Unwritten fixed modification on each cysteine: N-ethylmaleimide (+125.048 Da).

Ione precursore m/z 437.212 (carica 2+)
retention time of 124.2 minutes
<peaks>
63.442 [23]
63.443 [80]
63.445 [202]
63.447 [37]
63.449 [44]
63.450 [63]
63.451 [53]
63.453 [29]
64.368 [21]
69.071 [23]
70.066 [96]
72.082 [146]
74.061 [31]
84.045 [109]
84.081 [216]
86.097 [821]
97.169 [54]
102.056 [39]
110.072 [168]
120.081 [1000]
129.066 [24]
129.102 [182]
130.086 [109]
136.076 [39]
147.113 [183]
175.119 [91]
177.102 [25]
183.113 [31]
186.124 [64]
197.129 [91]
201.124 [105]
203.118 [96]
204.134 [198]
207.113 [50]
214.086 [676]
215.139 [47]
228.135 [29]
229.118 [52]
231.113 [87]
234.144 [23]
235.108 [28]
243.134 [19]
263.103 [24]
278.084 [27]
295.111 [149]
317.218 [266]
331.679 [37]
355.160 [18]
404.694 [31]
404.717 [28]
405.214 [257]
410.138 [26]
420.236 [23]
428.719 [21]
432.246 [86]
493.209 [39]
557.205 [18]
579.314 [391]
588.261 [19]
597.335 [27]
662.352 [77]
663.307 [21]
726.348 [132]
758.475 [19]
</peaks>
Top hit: FM[Oxidation]FDLGK - secure
PTMs: oxidation on M2 | Share of listed intensity explained: 62% | Bond coverage: 6 of 6 | Protein's organism: Drosophila melanogaster | Order not fixed by the main ion series: none
What each peak is: 147.113 is y1 +K; 204.134 is y2 +G; 317.218 is y3 +L; 432.246 is y4 +D; 579.314 is y5 +F; 726.348 is y6 +M[Oxidation]; 295.111 is b2 +FM[Oxidation]; 557.205 is b4 +FD; 129.102 is y1-H2O; 130.086 is y1-NH3; 186.124 is y2-H2O; 662.352 is y6-CH4SO; 231.113 is b2-CH4SO; 493.209 is b4-CH4SO; 405.214 is parent-CH4SO^2+; 201.124 is DL-CO internal; 229.118 is DL internal; 235.108 is FD-CO internal; 263.103 is FD internal; 410.138 is M[Oxidation]FD internal; 84.081 is immonium K-NH3; 86.097 is immonium L/I; 120.081 is immonium F

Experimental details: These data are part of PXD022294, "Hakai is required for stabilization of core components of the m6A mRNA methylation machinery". Sample: Drosophila melanogaster. Sample conditions: strain: S2R+; material: cells; genotype: control knockdown (lacZ dsRNA). The digestion used trypsin. Peptides were fragmented with HCD and the spectra were recorded on Q Exactive Plus.